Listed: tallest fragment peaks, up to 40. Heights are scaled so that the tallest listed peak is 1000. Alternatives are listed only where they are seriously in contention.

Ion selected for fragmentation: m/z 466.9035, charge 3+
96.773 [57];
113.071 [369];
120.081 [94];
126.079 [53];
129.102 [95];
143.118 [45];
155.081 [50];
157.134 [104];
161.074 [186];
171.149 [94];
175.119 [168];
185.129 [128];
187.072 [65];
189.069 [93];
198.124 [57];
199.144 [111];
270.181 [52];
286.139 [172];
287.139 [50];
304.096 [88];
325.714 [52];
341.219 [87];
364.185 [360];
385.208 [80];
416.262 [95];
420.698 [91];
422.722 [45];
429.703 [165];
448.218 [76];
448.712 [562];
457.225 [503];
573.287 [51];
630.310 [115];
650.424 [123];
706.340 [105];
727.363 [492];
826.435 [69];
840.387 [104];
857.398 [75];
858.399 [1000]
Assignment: GMDAVVVPGGFGHR (confidence 99%)
Modified residues: none
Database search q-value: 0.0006
Observed mass: 1397.689 Da
Order not shown by the fragments: G1-M2, A4-V6, G10-H13
Assigned peaks:
Imm-F	120.08
a2	161.07
y1	175.12
b2	189.07
internal-AVV	270.18
internal-DAV	286.14
b3	304.10
y7^2	364.19
internal-DAVV	385.21
y5	573.29
y6	630.31
y7	727.36
y8	826.44

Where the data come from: Enzymatic digestion was performed using trypsin. Setup: Q Exactive, HCD.